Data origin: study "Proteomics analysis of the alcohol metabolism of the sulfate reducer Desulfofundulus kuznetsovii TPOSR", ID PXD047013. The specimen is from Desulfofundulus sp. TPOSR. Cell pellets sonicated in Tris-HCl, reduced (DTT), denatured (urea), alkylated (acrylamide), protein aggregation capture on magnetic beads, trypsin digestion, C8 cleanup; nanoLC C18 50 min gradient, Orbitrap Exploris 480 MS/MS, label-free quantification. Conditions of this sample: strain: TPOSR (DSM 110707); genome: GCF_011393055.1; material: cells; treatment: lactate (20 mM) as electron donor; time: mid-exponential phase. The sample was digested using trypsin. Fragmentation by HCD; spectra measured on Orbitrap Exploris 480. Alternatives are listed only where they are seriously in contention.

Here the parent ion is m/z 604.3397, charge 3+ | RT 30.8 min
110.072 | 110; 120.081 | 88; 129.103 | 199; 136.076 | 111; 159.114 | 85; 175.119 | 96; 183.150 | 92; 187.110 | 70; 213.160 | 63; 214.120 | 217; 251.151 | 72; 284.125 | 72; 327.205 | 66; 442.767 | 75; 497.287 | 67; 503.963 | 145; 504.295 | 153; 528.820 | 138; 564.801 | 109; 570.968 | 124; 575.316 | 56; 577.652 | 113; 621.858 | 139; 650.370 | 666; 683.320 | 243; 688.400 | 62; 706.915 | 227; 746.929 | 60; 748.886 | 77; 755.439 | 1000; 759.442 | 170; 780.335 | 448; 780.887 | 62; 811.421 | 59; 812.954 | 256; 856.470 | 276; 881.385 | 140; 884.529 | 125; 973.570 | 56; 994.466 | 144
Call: VSDPLGWTAQGVGVIRR, probability 0.99
Mods: none
Theoretical neutral mass: 1809.9850 Da
Matched intensity: 56%
Bonds covered: 8 of 16
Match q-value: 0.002
Protein match: Putative pre-16S rRNA nuclease (SAMN02745219_02279, A0A1M6ICR1)
Location: 19-35
Cleavage: one end was not made by the enzyme
Peak labels: 159.114 = a2, 175.119 = y1, 187.110 = b2, 213.160 = internal VI, 214.120 = internal GVG, 284.125 = b3-H2O, 503.963 = y14³⁺, 504.295 = y14³⁺ 13C, 528.820 = y10²⁺, 621.858 = y11²⁺, 650.370 = y12²⁺, 706.915 = y13²⁺, 746.929 = y14-NH3²⁺, 755.439 = y14²⁺, 812.954 = y15²⁺, 856.470 = y16²⁺